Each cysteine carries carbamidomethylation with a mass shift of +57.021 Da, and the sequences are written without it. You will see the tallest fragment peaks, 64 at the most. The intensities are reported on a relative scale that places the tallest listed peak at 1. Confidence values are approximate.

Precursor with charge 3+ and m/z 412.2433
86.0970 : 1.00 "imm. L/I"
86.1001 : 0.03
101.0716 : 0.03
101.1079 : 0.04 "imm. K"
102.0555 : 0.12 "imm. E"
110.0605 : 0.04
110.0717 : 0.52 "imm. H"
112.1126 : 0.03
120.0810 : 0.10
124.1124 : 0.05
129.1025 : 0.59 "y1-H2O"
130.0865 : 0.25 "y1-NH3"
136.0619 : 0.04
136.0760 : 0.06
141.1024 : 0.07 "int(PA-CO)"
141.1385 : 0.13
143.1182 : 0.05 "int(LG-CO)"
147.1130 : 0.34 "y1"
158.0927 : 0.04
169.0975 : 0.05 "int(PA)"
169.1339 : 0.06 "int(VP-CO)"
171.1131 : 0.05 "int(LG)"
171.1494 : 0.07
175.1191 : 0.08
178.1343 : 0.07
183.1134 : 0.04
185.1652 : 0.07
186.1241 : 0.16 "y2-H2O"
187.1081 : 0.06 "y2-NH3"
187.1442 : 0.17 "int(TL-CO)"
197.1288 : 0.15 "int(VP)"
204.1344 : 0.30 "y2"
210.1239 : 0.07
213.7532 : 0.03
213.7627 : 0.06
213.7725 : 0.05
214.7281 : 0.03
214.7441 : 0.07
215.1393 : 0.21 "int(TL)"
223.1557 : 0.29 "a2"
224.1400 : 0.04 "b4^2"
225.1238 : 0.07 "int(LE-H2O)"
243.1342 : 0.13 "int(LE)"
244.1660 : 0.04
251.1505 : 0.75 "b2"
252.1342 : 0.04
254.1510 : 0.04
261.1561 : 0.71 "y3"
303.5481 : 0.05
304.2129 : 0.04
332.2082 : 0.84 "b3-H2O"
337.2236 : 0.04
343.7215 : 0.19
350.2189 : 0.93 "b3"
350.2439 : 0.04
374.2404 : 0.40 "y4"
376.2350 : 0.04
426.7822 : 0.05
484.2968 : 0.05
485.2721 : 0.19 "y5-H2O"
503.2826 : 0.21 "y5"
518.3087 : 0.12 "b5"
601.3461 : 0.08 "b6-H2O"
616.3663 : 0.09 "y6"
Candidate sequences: {"HLVPATLELGGK": "very high, 99%"}
Bonds covered: 10 of 11
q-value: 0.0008
Taxon: Staphylococcus aureus
Neutral mass: 1233.708 Da

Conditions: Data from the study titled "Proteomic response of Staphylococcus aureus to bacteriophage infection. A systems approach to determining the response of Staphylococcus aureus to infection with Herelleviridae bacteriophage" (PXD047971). Sample origin: Staphylococcus aureus. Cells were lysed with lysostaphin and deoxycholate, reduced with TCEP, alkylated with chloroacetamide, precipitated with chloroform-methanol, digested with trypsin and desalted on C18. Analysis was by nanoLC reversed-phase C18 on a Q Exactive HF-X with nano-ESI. Sample conditions: strain: SA191REV (sequence type 239); material: cells; medium: LB. enzyme=trypsin.